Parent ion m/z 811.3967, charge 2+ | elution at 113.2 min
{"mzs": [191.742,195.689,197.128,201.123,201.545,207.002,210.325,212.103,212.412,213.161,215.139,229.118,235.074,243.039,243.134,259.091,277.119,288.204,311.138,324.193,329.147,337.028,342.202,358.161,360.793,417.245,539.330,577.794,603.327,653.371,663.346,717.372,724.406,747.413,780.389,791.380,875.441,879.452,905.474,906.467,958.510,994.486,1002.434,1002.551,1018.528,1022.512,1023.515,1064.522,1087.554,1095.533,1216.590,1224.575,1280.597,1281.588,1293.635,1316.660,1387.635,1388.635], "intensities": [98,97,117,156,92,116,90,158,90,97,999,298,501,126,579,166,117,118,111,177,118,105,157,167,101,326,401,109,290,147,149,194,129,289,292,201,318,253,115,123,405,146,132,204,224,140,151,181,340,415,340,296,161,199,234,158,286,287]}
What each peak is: a2 = 215.139; b2 = 243.134; y9-64 = 958.510; y5-64 = 539.330; y10-64 = 1087.554; y11-64 = 1216.590; y8 = 875.441; y5 = 603.327; y6 = 717.372; b3-18 = 324.193; VEE internal = 358.161; y11 = 1280.597; b3 = 342.202; y9+i = 1023.515; y6-64 = 653.371; y9 = 1022.512; b9-17 = 1002.434; y7-64 = 724.406; y2 = 288.204
Candidate: EIVEEFSANPAM(+15.99)LR
Probability: 99%
Mods: oxidation on M12 | Chemical formula: C70H112N18O24S | Calculated monoisotopic mass: 1620.7818 Da | Mass error: -1.8 ppm | Share of listed intensity explained: 42% | Bond coverage: 7 of 13 | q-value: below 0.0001 | Protein match: ATPase, ParA family (CT0883, Q8KE10) | Residues: 189-202 | Protein's organism: Chlorobaculum tepidum | Neutral mass: 1620.779 Da | Order taken from the database: E1-I2, S7-A8, P10-M12, L13-R14

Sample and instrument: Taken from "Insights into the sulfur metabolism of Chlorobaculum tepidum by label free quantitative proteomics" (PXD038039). Taxonomy: Chlorobaculum tepidum TLS. The enzyme used for digestion was trypsin. Peptide fragmentation: HCD.